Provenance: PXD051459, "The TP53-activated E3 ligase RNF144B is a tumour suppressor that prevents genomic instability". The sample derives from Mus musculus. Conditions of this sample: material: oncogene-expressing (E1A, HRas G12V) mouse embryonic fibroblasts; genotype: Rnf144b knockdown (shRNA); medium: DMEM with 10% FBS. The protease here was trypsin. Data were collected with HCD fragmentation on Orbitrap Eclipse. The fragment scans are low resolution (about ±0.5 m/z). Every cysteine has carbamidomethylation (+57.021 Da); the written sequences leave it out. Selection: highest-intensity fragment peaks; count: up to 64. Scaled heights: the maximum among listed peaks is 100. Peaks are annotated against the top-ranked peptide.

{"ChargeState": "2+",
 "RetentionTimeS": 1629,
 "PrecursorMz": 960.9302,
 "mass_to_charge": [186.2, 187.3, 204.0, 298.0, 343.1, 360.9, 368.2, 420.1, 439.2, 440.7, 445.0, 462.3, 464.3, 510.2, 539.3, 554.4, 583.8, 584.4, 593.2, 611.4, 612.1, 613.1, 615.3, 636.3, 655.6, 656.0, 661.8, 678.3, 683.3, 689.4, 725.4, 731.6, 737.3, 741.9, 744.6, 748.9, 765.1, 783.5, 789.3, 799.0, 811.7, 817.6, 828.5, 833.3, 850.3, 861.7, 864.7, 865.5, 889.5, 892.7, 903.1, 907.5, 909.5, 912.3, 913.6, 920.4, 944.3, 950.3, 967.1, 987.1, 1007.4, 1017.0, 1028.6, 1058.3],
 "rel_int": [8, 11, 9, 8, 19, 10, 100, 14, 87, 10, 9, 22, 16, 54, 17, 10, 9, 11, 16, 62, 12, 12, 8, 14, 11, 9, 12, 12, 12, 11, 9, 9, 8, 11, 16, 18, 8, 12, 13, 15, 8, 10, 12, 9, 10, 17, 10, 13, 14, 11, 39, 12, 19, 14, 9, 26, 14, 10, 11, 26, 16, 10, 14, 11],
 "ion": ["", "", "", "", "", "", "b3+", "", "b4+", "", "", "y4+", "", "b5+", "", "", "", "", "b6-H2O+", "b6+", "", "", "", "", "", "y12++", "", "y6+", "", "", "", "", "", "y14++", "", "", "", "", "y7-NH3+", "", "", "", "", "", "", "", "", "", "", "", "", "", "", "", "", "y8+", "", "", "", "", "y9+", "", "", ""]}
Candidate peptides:
* [Gln->pyro-Glu]-QQQAATSESSNQSETSVR | firm
PTMs: cyclisation to pyroglutamate on the N-terminus
Chemical formula: C74H121N25O35
Monoisotopic mass: 1919.8457 Da
Error: +0.1 ppm
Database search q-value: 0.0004
Protein: E3 ubiquitin-protein ligase HUWE1 (Huwe1, Q7TMY8)
Protein positions: 3789-3806